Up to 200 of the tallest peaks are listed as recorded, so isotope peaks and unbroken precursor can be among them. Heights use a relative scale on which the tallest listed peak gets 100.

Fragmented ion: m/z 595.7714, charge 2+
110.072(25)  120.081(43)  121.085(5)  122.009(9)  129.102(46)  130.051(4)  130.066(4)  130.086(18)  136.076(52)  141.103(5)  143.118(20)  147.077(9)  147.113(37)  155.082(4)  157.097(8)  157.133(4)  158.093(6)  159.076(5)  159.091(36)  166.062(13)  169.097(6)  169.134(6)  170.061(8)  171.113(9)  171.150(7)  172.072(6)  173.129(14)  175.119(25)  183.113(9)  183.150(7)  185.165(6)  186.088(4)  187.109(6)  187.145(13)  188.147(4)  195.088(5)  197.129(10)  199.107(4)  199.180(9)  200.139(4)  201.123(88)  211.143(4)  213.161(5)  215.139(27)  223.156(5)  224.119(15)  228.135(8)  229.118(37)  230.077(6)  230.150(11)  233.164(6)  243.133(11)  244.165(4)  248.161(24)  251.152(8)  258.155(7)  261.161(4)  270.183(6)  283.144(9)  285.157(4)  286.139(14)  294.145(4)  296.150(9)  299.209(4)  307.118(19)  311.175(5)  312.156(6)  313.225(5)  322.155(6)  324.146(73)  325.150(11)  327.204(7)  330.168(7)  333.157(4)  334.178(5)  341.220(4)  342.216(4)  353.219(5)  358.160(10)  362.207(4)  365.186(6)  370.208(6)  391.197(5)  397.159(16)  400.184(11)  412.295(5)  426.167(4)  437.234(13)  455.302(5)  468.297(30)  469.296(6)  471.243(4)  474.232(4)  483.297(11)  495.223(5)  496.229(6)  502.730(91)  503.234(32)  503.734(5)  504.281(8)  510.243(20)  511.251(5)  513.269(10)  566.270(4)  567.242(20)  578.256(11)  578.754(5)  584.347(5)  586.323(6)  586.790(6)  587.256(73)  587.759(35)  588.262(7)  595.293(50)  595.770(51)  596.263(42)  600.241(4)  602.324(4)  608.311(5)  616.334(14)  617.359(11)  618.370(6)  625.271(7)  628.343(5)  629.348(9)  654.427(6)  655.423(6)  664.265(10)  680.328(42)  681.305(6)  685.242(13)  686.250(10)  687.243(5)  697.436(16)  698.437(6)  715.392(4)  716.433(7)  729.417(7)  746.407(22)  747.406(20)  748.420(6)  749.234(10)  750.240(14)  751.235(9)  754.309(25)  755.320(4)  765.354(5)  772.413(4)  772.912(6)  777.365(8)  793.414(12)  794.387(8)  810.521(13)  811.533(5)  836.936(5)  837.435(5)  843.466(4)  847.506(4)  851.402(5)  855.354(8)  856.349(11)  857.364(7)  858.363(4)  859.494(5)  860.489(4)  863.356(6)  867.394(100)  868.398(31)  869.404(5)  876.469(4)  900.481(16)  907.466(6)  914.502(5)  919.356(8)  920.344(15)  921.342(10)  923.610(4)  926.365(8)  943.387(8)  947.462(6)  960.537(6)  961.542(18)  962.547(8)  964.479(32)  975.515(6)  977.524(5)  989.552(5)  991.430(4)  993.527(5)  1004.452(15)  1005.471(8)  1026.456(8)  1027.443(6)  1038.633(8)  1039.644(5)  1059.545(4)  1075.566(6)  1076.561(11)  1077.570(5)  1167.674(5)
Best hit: WHLEDLC(mmts)TK
Posterior probability: 0.99
Modified residues: methylthio (MMTS) blocking on C7
Formula: C52H79N13O15S2
Bonds covered: 8 of 8
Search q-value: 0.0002
Precursor neutral mass: 1189.528 Da
Interpreted peaks:
ion	m/z
y7	867.394
y8++	502.730
b2	324.146
p-NH3++	587.256
p++	595.770
y1-H2O	129.102
y1	147.113
imm. W	159.091
p-NH3++ isotope	587.759
y8++ isotope	503.234
y7 isotope	868.398
y6	754.309
imm. H	110.072
y2	248.161
y4	510.243
y1-NH3	130.086
y3	397.159
y8	1004.452
b3	437.234
b2 isotope	325.150
y2-H2O	230.150
a2	296.150
b7	943.387
b6	794.387
y5	625.271
p-NH3++ 2nd isotope	588.262
b5	681.305
y4 isotope	511.251
y7 2nd isotope	869.404
int. HLED	495.223
y8++ 2nd isotope	503.734
int. LEDL	471.243
b4	566.270
Likely co-fragmented peptide: IEDNFEDIITKPPVR, 3+, precursor 595.99. Ions: y1 175.119, b2 243.133, b3 358.160, y4 468.297, y6 697.436, y7 810.521, y8 923.610, y9 1038.633, y10 1167.674

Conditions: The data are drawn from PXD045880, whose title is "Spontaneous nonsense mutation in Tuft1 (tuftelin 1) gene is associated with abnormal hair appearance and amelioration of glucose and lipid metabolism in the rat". Origin (species): Rattus norvegicus. Sample details: strain: BXH6 recombinant inbred; material: liver; genotype: wild type. Protease: trypsin. Measured on Orbitrap Exploris 480 (HCD).